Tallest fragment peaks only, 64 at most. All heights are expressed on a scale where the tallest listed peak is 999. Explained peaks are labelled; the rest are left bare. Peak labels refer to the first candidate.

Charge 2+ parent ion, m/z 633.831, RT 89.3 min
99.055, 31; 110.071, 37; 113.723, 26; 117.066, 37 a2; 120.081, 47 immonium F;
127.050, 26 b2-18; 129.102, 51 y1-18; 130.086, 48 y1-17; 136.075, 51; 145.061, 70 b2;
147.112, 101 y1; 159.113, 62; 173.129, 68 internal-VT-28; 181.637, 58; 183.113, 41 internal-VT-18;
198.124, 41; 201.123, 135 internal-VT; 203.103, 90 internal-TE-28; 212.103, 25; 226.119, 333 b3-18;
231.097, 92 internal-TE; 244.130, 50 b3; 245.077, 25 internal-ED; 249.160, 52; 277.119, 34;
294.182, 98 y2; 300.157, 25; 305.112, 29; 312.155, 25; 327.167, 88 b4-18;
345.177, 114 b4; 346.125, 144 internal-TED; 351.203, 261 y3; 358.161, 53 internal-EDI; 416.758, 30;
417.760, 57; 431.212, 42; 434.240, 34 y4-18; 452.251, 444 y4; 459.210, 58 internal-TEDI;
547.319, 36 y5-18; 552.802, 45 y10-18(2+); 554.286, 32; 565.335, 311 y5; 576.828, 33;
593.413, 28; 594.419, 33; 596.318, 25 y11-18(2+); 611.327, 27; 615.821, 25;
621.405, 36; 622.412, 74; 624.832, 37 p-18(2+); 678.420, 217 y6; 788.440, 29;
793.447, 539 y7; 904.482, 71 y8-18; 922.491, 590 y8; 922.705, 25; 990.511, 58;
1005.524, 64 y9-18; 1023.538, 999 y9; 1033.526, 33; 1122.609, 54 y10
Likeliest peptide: GSVTEDILTGFK
Est. probability: 0.99
Modified residues: none
Formula: C56H91N13O20
Monoisotopic mass: 1265.6503 Da
Order not fixed by the main ion series: G1-S2

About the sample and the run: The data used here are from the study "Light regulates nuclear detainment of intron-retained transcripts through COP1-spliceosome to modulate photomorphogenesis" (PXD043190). The sample originates from Arabidopsis thaliana. Sample conditions: genotype: DCS2 overexpression (YFP tag); treatment: immunoprecipitation bait DCS2 (YFP tag). Digestion: trypsin. The spectra come from Orbitrap Fusion, and fragmentation was by HCD.